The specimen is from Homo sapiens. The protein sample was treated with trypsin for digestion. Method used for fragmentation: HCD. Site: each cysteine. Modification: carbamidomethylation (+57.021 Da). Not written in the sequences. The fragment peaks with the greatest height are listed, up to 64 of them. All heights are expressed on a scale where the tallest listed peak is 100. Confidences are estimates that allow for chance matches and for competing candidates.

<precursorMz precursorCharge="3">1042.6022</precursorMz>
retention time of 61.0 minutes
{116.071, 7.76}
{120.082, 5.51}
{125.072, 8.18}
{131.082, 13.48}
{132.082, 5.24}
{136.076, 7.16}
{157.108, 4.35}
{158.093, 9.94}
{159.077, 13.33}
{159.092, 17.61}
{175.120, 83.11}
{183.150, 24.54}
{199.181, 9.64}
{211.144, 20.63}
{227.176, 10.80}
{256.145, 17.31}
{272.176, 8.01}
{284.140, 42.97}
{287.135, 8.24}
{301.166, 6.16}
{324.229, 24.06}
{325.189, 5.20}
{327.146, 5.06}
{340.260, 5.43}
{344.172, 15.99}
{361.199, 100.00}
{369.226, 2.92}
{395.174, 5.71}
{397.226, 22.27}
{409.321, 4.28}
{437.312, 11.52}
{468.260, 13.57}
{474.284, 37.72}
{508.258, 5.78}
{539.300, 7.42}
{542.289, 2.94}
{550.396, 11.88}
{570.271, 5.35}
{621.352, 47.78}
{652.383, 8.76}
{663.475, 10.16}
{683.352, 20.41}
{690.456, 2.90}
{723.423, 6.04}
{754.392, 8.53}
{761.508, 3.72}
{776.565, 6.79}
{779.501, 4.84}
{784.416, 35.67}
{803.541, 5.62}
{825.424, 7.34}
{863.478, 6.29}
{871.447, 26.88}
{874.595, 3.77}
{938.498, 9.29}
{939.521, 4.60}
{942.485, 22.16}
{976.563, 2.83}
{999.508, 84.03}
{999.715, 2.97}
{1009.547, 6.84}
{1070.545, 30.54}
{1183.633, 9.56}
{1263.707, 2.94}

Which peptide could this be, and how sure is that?
SAQPWIAALAGTLPILLLLLAGASYFLWR (firm)

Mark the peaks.
* 175.120 = y1
* 361.199 = y2
* 474.284 = y3
* 621.352 = y4
* 784.416 = y5
* 871.447 = y6
* 942.485 = y7
* 999.508 = y8
* 1070.545 = y9
* 1183.633 = y10
* 159.077 = b2
* 287.135 = b3
* 570.271 = b5
* 683.352 = b6
* 754.392 = b7
* 825.424 = b8
* 1009.547 = b10
* 157.108 = y1-H2O
* 158.093 = y1-NH3
* 344.172 = y2-NH3
* 131.082 = a2
* 183.150 = int(LP-CO)
* 199.181 = int(IL-CO)
* 211.144 = int(LP)
* 227.176 = int(IL)
* 256.145 = int(PW-CO)
* 284.140 = int(PW)
* 324.229 = int(LPI)
* 340.260 = int(ILL)
* 397.226 = int(PWI)
* 437.312 = int(LPIL)
* 468.260 = int(PWIA)
* 539.300 = int(PWIAA)
* 550.396 = int(PILLL)
* 652.383 = int(PWIAAL)
* 120.082 = immonium F
* 136.076 = immonium Y
* 159.092 = immonium W

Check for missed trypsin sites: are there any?
Missed sites: 0.

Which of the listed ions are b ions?
b2, b3, b5, b6, b7, b8 and b10.

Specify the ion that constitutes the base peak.
The signal at m/z 361.199 corresponds to y2, namely the last 2 residues (WR), charge 1+.